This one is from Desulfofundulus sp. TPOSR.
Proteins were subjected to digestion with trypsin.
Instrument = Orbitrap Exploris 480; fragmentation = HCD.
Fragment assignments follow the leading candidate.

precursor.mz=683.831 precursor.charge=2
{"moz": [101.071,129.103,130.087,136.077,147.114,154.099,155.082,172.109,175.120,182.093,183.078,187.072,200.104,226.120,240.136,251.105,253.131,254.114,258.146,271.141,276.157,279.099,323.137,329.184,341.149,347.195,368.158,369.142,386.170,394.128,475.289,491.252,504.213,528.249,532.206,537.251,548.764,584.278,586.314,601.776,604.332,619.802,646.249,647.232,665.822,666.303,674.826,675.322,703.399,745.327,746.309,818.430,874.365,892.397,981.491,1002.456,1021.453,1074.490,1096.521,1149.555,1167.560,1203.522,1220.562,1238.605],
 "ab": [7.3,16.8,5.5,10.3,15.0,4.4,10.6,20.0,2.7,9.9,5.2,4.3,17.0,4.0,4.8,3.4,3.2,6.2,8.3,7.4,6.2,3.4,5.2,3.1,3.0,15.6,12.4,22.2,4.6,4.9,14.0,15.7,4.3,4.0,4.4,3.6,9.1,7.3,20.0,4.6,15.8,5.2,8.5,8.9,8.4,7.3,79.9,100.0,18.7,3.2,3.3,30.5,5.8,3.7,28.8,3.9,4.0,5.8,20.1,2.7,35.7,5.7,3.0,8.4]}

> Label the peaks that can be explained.
675.322 precursor-NH3++ | 674.826 precursor-H2O++ | 1167.560 y10 | 818.430 y7 | 981.491 y8 | 369.142 b4-NH3 | 1096.521 y9 | 172.109 a2 | 703.399 y6 | 200.104 b2 | 129.103 y1-H2O | 604.332 y5 | 491.252 y8++ | 347.195 y3 | 147.114 y1 | 475.289 y4 | 368.158 b4-H2O | 136.077 Imm-Y | 182.093 b2-H2O | 548.764 y9++ | 647.232 b6-NH3 | 646.249 b6-H2O | 1238.605 y11 | 258.146 y2-H2O | 271.141 b3 | 584.278 y10++ | 101.071 a1 | 276.157 y2 | 254.114 b3-NH3 | 874.365 b8-H2O | 1203.522 b11-NH3 | 130.087 y1-NH3 | 619.802 y11++ | 183.078 b2-NH3 | 394.128 int DYD | 601.776 b11-H2O++ | 386.170 b4 | 532.206 b5-NH3 | 187.072 int AD | 1002.456 b9-H2O | 537.251 b10-H2O++ | 251.105 int DY-CO | 279.099 int DY | 746.309 b7-NH3 | 253.131 b3-H2O | 329.184 y3-H2O | 1149.555 y10-H2O

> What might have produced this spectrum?
QAADYDVEKAEK, probability 0.99

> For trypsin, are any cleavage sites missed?
Yes, 1: after K9.

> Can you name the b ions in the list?
b2, b3 and b4.

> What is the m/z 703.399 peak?
m/z 703.399, ion y6, the last 6 residues (VEKAEK), charge 1+.